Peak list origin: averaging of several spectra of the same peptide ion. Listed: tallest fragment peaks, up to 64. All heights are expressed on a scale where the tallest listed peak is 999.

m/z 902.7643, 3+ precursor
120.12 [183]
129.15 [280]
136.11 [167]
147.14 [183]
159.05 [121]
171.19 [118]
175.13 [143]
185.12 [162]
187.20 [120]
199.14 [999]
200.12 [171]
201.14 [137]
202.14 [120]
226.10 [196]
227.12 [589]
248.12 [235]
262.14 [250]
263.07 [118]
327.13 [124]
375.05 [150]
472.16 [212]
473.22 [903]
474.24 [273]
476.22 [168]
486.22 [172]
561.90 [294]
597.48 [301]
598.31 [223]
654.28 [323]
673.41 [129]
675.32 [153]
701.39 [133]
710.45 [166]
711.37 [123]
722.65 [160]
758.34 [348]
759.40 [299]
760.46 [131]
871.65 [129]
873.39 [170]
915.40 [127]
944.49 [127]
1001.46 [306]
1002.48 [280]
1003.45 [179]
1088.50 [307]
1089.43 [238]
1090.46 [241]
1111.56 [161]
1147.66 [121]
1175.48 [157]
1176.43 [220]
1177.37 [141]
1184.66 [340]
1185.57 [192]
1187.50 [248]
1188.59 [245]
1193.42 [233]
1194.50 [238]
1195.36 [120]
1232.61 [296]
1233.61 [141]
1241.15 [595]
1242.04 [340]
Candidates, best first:
- NM[+15.9949]ITGAAQ[+0.9840]M[+15.9949]DGAILVVSGADGPMPQTK - probable, 95%
Modifications: oxidation on M2, deamidation on Q8 and oxidation on M9
Explained intensity: 35%
Cleavages seen: 16 of 26
Residues the ladder does not order: N1-M2, G5-A7, Q8-A12, L14-V15, P22-M23, P24-Q25
Assignments: y1 147.14; y2 248.12; b2 262.14; b3 375.05; y4 473.22; y4+i 474.24; b4 476.22; b13^2 654.28; b7 675.32; y6 701.39; y7 758.34; y8 873.39; y9 944.49; y10 1001.46; y11 1088.50; y11+i 1089.43; b12-H2O 1176.43; b12-H2O+i 1177.37; y12 1187.50; b12 1194.50; b12+i 1195.36

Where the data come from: Derived from Zea mays. Spectra were acquired by HCD fragmentation. The fragment scans are low resolution (about ±0.5 m/z).